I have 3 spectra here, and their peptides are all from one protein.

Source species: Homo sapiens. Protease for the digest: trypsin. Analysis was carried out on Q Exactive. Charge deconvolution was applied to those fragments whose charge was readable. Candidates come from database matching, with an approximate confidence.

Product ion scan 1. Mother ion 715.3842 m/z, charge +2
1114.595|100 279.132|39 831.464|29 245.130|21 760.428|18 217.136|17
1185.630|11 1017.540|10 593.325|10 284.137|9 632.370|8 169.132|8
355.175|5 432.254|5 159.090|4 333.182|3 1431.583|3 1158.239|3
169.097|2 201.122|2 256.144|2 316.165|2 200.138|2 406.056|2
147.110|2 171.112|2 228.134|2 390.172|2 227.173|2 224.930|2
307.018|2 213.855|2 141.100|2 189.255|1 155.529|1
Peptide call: IMAPWAQTVVTGR
Confidence: confident
Interpreted peaks: y3 +TGR at 333.182; y4 +V at 432.254; y6 +TV at 632.370; y7 +Q at 760.428; y8 +A at 831.464; y9 +W at 1017.540; y10 +P at 1114.595; y11 +A at 1185.630; b2 +IM at 245.130; b3 +A at 316.165; a2 at 217.136; int(AP-CO) at 141.100; int(AP) at 169.097; int(TV) at 201.122; int(PW-CO) at 256.144; int(PW) at 284.137; int(APW) at 355.175; imm. W at 159.090

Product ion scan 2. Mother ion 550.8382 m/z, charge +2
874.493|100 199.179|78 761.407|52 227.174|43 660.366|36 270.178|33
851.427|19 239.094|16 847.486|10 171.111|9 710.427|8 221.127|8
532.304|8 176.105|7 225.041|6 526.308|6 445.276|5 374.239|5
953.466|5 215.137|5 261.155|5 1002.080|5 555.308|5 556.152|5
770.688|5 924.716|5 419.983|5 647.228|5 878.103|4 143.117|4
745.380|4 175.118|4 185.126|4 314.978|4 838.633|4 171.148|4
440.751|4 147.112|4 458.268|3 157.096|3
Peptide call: IILTGASALNK
Confidence: confident
Interpreted peaks: y1 +K at 147.112; y2 +N at 261.155; y3 +L at 374.239; y4 +A at 445.276; y5 +S at 532.304; y7 +GA at 660.366; y8 +T at 761.407; y9 +L at 874.493; b2 +II at 227.174; a2 at 199.179; int(AL) at 185.126; int(LT) at 215.137

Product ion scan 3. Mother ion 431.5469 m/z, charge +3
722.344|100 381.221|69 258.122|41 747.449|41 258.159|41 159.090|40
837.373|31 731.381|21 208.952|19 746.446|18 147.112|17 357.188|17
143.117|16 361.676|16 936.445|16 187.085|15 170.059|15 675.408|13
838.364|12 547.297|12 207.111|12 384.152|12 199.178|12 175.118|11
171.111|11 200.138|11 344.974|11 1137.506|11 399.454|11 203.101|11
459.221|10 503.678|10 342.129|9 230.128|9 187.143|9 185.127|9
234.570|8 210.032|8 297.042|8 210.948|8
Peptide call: VAWVDPEDPHK
Confidence: confident
Interpreted peaks: y1 +K at 147.112; y3 +PH at 381.221; y6 +PED at 722.344; y6(2+) at 361.676; y7 +D at 837.373; y8 +V at 936.445; b2 +VA at 171.111; b3 +W at 357.188; a2 at 143.117; int(AW-CO) at 230.128; int(AW) at 258.122; int(DPE) at 342.129; imm. W at 159.090

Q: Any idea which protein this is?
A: Acetyl-CoA carboxylase 2 (ACACB, O00763).